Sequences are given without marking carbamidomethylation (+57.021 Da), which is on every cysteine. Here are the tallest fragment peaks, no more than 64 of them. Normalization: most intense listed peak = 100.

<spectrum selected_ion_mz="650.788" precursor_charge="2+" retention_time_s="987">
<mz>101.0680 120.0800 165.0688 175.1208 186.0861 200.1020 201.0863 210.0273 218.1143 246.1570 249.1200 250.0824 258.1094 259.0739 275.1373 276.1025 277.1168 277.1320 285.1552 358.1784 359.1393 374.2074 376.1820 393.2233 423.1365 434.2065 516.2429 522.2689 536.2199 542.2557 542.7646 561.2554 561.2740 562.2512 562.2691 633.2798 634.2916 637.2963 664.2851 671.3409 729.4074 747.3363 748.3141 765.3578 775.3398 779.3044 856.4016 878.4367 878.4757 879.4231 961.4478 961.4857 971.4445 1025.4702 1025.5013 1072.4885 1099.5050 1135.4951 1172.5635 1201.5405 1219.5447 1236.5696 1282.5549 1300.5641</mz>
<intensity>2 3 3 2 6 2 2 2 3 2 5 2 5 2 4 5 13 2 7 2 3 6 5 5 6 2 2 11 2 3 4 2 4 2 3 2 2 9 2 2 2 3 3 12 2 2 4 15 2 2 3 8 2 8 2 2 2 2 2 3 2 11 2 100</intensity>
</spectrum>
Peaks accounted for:
175.12	y1
246.16	y2
393.22	y3
522.27	y4
637.30	y5
765.36	y6
878.44	y7
1025.47	y8
276.10	b2
423.14	b3
536.22	b4
664.29	b5
779.30	b6
747.34	y6-H2O
748.31	y6-NH3
961.49	y8-CH4SO
259.07	b2-NH3
359.14	b3-CH4SO
1300.56	precursor
120.08	imm. F
Suggested sequence: M(+15.99)QM(+15.99)LQDEFAR
Confidence: 0.99
Modifications: oxidation on M1 and oxidation on M3 | Matched intensity: 59% | Precursor neutral mass: 1299.561 Da | Order not shown by the fragments: M1-Q2

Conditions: Recorded for this sample: organism: Mycobacterium bovis BCG; medium: Sauton medium; extract: SDS-PAGE gel band, in-gel trypsin digest. Enzyme used for proteolysis: trypsin. Measurements were performed with TripleTOF 5600 as the instrument.